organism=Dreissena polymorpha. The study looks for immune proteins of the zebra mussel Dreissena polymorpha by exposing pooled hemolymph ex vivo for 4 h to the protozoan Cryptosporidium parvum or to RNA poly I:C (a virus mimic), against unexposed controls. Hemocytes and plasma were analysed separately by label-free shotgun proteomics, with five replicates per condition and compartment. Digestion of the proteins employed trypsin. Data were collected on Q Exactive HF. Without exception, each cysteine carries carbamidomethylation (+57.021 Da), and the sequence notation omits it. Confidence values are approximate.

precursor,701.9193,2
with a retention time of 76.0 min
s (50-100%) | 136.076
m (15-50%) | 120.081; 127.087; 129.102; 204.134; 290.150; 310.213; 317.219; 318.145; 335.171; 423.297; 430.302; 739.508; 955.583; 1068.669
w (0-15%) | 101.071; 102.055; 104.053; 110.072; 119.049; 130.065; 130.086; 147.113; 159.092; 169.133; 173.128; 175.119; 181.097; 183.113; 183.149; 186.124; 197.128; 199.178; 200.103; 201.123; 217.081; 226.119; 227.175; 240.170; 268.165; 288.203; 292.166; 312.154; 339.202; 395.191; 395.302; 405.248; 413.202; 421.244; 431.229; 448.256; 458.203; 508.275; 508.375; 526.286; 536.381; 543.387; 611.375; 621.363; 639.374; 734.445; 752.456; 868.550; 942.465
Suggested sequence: YK(carb)LSEPVLLLGK (strong)
PTMs: carbamylation on K2
Share of listed intensity explained: 66%
Cleavages seen: 9 of 11
Protein: Small ribosomal subunit protein uS9 (DPMN_006283, A0A9D4MRP1)
Residues: 49-60
Observed mass: 1401.824 Da
Explained peaks: imm. Y = 136.076, y1-H2O = 129.102, b2 = 335.171, y7 = 739.508, b2-NH3 = 318.145, y10 = 1068.669, y9 = 955.583, y2 = 204.134, int(PVLL) = 423.297, y3 = 317.219, y4 = 430.302, int(PVL) = 310.213, y5 = 543.387, int(PV) = 197.128, int(PVLLL) = 536.381, b3 = 448.256, y1 = 147.113, y8 = 868.550, b3-NH3 = 431.229, int(PV-CO) = 169.133, int(LL) = 227.175, y1-NH3 = 130.086, int(LS) = 201.123, y2-H2O = 186.124, int(SEPV) = 413.202, int(LS-CO) = 173.128, imm. E = 102.055, int(LS-H2O) = 183.113, int(SE) = 217.081